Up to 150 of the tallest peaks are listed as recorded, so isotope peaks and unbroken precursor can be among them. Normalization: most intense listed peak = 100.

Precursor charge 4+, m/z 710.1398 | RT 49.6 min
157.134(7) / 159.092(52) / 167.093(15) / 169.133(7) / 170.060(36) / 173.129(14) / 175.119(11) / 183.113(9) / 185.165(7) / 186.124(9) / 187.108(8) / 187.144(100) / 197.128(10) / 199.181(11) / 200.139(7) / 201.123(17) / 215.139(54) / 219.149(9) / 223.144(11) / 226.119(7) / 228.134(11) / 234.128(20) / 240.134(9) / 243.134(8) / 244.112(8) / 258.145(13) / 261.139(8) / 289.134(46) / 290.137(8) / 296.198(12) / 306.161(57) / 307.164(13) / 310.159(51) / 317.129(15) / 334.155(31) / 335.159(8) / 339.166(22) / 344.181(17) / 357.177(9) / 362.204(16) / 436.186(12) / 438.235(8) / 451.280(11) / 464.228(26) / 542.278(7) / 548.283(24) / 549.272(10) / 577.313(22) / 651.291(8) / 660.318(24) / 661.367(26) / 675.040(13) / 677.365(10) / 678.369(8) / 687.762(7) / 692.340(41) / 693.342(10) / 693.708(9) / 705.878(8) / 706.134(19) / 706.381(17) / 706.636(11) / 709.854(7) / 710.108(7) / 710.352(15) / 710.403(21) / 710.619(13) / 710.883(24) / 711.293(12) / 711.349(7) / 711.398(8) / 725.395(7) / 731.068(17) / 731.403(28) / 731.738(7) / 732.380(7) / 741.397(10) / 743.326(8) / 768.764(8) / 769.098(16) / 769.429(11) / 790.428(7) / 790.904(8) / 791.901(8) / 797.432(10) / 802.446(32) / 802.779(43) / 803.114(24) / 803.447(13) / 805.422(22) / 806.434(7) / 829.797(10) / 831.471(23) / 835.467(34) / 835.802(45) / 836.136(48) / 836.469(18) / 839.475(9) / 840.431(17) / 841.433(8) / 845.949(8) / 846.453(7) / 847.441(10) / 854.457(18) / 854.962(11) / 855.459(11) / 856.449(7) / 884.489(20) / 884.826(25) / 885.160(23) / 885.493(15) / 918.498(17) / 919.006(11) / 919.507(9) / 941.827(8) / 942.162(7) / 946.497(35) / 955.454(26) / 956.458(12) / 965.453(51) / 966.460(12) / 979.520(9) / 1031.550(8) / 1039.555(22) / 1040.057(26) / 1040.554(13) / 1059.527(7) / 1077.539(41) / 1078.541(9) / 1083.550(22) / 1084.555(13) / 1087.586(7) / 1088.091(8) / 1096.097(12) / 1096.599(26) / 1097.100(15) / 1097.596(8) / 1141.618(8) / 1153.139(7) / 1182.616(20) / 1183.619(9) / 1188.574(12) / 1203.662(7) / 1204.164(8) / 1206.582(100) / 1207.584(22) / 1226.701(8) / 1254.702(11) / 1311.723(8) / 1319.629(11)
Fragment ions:
immonium W	159.092
y2-H2O	258.145
a2	306.161
a2 isotope	307.164
b2	334.155
b2 isotope	335.159
y3	436.186
y8(2+)	542.278
y4	549.272
y5	677.365
y5 isotope	678.369
precursor-NH3(4+)	705.878
precursor-NH3(4+) isotope	706.134
precursor-NH3(4+) 2nd isotope	706.381
precursor-NH3(4+) 3rd isotope	706.636
y18(3+)	731.068
y18(3+) isotope	731.403
y18(3+) 2nd isotope	731.738
y12-NH3(2+)	732.380
y19(3+)	768.764
y19(3+) isotope	769.098
y19(3+) 2nd isotope	769.429
y13(2+)	790.428
y20(3+)	802.446
y20(3+) isotope	802.779
y20(3+) 2nd isotope	803.114
y20(3+) 3rd isotope	803.447
y21(3+)	835.467
y21(3+) isotope	835.802
y21(3+) 2nd isotope	836.136
y21(3+) 3rd isotope	836.469
y6	840.431
y6 isotope	841.433
y14-NH3(2+)	845.949
y14-NH3(2+) isotope	846.453
y14(2+)	854.457
y14(2+) isotope	854.962
y14(2+) 2nd isotope	855.459
y22(3+)	884.489
y22(3+) isotope	884.826
y22(3+) 2nd isotope	885.160
y22(3+) 3rd isotope	885.493
y15(2+)	918.498
y15(2+) isotope	919.006
y15(2+) 2nd isotope	919.507
y7	955.454
y7 isotope	956.458
y17(2+)	1039.555
y17(2+) isotope	1040.057
y17(2+) 2nd isotope	1040.554
y8	1083.550
y8 isotope	1084.555
y18-NH3(2+)	1087.586
y18-NH3(2+) isotope	1088.091
y18(2+)	1096.097
y18(2+) isotope	1096.599
y18(2+) 2nd isotope	1097.100
y18(2+) 3rd isotope	1097.596
y9	1182.616
y9 isotope	1183.619
Proposed sequence: WFVTILNQKQVQAVVKDYKLC(+57.02)EK
Confidence in the match: near certain
PTMs: carbamidomethylation on C21
Monoisotopic mass: 2836.5310 Da
Precursor error: -0.3 ppm
Matched intensity: 42%
Bonds covered: 16 of 22
Source protein: Elongation factor 1-gamma (eEF1gamma, Q9NJH0)
Neutral mass: 2836.530 Da
Stretches of unproven order: N7-Q8, V11-V14, C21-K23

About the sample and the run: The material is from Drosophila melanogaster. Ovaries lysed in SDS, acetone precipitated, urea denatured, reduced, alkylated, trypsin digested; biotinylated peptides enriched on streptavidin beads and eluted with acetonitrile/TFA; label-free LC-MS/MS on Orbitrap Eclipse. Sample details: material: ovary; genotype: transgenic Zucchini-TurboID; treatment: bait: Zucchini-TurboID; extract: streptavidin-enriched biotinylated peptides. The digest was prepared with trypsin. The peptide ions were fragmented by HCD; the mass spectrometer was Orbitrap Eclipse.